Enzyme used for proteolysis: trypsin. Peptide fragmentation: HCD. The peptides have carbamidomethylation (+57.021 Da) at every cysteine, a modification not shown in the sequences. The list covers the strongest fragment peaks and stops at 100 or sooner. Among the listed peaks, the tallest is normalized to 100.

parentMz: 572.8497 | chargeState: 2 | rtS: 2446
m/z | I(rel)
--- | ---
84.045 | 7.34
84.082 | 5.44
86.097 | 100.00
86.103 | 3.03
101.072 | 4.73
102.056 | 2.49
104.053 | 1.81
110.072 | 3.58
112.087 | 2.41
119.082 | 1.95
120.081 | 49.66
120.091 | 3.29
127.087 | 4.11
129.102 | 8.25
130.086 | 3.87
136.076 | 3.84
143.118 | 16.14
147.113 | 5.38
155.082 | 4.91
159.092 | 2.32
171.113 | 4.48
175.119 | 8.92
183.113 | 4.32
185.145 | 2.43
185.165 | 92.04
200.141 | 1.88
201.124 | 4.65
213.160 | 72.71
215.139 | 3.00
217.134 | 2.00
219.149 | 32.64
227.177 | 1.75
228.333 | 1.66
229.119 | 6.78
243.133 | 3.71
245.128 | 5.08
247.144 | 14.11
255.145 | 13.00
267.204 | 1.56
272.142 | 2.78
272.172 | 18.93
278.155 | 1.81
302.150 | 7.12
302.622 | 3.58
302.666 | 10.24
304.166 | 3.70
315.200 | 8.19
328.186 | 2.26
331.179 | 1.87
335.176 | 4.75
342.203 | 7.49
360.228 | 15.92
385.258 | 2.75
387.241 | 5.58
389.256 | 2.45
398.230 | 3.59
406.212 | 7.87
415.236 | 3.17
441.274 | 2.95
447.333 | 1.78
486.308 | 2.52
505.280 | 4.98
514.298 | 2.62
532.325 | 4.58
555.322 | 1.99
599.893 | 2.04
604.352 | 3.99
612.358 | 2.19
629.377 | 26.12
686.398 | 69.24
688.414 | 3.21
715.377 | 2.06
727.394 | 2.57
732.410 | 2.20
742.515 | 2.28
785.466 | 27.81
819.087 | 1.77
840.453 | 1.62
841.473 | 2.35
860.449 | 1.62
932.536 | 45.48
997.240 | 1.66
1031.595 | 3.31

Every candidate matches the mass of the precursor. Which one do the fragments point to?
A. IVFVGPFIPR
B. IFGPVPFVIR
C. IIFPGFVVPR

The answer is A.

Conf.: confident, 99%
Assignments: 86.10 -> imm L/I | 112.09 -> imm R-NH3 | 120.08 -> imm F | 127.09 -> int(GP-CO) | 155.08 -> int(GP) | 175.12 -> y1 | 185.17 -> a2 | 213.16 -> b2 | 217.13 -> int(PF-CO) | 219.15 -> int(VF-CO) | 245.13 -> int(PF) | 247.14 -> int(VF) | 255.15 -> y2-NH3 | 272.17 -> y2 | 302.15 -> int(GPF) | 304.17 -> int(FVG) | 360.23 -> b3 | 385.26 -> y3 | 415.24 -> int(GPFI) | 532.33 -> y4 | 629.38 -> y5 | 686.40 -> y6 | 785.47 -> y7 | 932.54 -> y8 | 1031.60 -> y9